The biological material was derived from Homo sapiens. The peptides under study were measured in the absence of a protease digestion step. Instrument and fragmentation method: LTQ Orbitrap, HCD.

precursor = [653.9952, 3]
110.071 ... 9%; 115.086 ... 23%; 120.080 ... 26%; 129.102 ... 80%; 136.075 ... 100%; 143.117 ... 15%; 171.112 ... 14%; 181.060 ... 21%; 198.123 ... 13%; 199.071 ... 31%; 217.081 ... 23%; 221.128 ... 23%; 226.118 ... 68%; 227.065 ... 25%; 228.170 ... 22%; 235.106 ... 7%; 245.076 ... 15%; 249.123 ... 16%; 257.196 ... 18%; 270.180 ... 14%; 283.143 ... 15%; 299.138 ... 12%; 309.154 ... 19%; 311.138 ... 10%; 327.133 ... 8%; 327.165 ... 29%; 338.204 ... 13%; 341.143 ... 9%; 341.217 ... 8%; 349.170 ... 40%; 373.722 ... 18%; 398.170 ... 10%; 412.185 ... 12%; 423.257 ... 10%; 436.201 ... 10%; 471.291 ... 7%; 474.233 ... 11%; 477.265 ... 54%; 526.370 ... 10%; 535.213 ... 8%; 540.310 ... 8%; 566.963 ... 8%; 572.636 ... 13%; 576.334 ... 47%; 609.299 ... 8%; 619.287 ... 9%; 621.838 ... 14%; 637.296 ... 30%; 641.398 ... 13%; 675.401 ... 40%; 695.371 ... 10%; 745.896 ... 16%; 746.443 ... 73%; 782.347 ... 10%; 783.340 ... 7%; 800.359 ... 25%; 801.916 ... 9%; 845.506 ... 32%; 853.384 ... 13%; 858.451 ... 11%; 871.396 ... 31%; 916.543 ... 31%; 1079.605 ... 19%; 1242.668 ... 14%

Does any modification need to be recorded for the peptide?
Nope.

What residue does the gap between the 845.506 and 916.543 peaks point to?
A difference of 71.037 is observed; it matches alanine (A), residue mass 71.037.

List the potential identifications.
EDPQTFYYAVAVVKKDS (very high, 99%)

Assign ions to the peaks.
{"120.080": "Imm-F", "136.075": "Imm-Y", "143.117": "int(AV-CO)", "171.112": "int(AV)", "198.123": "int(PQ-CO)", "217.081": "a_2", "221.128": "int(TF-CO)", "226.118": "int(PQ)", "227.065": "b_2-H2O", "228.170": "int(VK)", "235.106": "int(YA)", "245.076": "b_2", "249.123": "int(TF)", "257.196": "int(KK)", "270.180": "int(VAV)", "283.143": "int(FY-CO)", "299.138": "int(YY-CO)", "309.154": "int(PQT-H2O)", "311.138": "int(FY)", "327.133": "int(YY)", "327.165": "int(PQT)", "338.204": "y_6++", "341.143": "int(DPQ)", "341.217": "int(AVAV)", "349.170": "y_3", "373.722": "y_7++", "398.170": "int(YYA)", "412.185": "int(TFY)", "423.257": "y_8++", "471.291": "int(VKKD)", "474.233": "int(PQTF)", "477.265": "y_4", "540.310": "y_10++", "572.636": "y_15+++", "576.334": "y_5", "621.838": "y_11++", "637.296": "int(PQTFY)", "675.401": "y_6", "695.371": "y_12++", "745.896": "y_13++", "746.443": "y_7", "800.359": "int(PQTFYY)", "845.506": "y_8", "858.451": "y_15++", "916.543": "y_9", "1079.605": "y_10", "1242.668": "y_11"}